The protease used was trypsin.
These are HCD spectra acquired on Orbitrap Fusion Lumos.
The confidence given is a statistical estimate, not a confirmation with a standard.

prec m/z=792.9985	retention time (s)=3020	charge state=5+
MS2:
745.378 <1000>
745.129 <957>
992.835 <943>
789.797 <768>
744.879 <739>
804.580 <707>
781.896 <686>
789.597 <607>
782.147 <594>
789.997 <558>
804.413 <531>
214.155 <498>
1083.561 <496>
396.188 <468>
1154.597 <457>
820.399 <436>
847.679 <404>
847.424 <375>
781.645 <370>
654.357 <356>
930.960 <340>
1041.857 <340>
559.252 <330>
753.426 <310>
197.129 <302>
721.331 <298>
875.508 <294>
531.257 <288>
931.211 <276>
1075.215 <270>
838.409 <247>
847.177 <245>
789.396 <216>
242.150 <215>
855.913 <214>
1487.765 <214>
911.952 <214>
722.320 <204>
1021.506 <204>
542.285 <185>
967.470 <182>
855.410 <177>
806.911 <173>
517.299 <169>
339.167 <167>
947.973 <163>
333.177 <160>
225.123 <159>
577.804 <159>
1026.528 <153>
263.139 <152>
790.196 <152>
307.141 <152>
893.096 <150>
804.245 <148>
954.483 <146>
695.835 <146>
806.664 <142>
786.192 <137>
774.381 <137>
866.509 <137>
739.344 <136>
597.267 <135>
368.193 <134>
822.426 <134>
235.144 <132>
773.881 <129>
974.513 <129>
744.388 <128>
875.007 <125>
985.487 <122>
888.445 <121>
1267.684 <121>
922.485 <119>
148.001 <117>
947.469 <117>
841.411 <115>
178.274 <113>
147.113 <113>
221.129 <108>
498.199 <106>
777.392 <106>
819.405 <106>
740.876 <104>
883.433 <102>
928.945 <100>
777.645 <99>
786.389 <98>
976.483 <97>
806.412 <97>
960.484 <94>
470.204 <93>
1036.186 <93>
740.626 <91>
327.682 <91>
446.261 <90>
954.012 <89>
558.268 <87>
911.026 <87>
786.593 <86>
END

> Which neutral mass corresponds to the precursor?
Applying (m/z − 1.00728) × 5 yields 3959.956 Da.

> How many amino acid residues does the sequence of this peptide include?
It contains 37 residues.

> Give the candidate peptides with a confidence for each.
QLGGGYYVFPGASHNRFEHSLGVGYLAGC(+57.02)LVHALGEK
Posterior probability: 99%
Competing matches: none close

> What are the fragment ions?
mz,ion
147.113,y1
333.177,y3
446.261,y4
517.299,y5
654.357,y6
327.682,y6++
753.426,y7
866.509,y8
1083.561,y10
542.285,y10++
1154.597,y11
577.804,y11++
1267.684,y12
1487.765,y14
744.388,y14++
822.426,y16++
922.485,y18++
960.484,y27+++
992.835,y28+++
1041.857,y29+++
242.150,b2
739.344,b7
838.409,b8
985.487,b9
225.123,b2-NH3
339.167,b4-NH3
396.188,b5-NH3
558.268,b6-H2O
559.252,b6-NH3
721.331,b7-H2O
722.320,b7-NH3
820.399,b8-H2O
967.470,b9-H2O
214.155,a2
789.396,precursor-H2O^5
789.597,precursor-NH3^5
789.797,precursor-NH3^5 iso1
789.997,precursor-NH3^5 iso2
790.196,precursor-NH3^5 iso3

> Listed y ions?
y1, y3, y4, y5, y6, y7, y8, y10, y11, y12, y14, y16, y18, y27, y28 and y29.

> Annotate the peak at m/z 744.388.
The peak at m/z 744.388 is assigned to y14++, which represents the last 14 residues (GYLAGCLVHALGEK), charge 2+.

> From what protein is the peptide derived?
Deoxynucleoside triphosphate triphosphohydrolase SAMHD1 (SAMHD1, Q9Y3Z3, Homo sapiens), residues 149 to 185.

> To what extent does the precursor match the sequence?
From the calculated m/z, 792.9979, an error of +0.8 ppm follows.